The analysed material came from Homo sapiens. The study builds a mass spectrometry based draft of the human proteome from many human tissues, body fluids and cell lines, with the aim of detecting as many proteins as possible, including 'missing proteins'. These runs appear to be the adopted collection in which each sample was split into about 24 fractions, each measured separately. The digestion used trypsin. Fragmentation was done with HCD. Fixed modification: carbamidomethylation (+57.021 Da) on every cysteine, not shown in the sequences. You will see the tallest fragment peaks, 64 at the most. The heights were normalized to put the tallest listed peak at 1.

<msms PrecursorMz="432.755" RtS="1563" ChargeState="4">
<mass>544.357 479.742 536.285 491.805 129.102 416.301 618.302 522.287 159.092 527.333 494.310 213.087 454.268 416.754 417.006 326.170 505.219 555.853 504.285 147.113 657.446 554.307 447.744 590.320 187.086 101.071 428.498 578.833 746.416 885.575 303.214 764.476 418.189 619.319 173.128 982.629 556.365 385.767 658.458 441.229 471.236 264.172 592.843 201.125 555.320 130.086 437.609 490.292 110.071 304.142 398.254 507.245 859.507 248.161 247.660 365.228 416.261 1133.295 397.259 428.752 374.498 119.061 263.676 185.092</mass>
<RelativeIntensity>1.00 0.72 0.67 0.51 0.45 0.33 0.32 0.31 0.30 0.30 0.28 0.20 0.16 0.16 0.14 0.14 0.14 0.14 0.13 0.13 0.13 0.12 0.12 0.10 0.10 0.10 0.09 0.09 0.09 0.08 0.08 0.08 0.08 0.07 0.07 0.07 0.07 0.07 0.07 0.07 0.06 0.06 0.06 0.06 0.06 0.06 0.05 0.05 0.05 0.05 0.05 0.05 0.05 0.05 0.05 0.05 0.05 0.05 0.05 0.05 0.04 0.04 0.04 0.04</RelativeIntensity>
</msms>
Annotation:
y1: 147.113
y2: 303.214
y3: 416.301
y4: 544.357
y5: 657.446
y6^2: 385.767
y8^2: 491.805
y9^2: 555.853
y11^3: 437.609
b2: 304.142
b3: 418.189
b4: 505.219
b5: 618.302
b8^2: 479.742
b9^2: 536.285
y1-H2O: 129.102
y1-NH3: 130.086
y4-NH3: 527.333
y4-NH3^2: 264.172
b5-CH4SO: 554.307
prec-CH4SO^4: 416.754
prec-NH3^4: 428.498
int SI-CO: 173.128
int PD-CO: 185.092
int SI: 201.125
int PD: 213.087
int PDL: 326.170
int QLR: 398.254
int IKPD: 454.268
imm Q: 101.071
prec-CH4SO^4 13C: 417.006
prec-NH3^4 13C: 428.752
Candidate peptides:
* RM(+15.99)NSIKPDLIQLRK 99%
Modified residues: oxidation on M2; Chemical formula: C74H134N24O21S; Monoisotopic mass: 1726.9876 Da; Species: Homo sapiens; Measured neutral mass: 1726.991 Da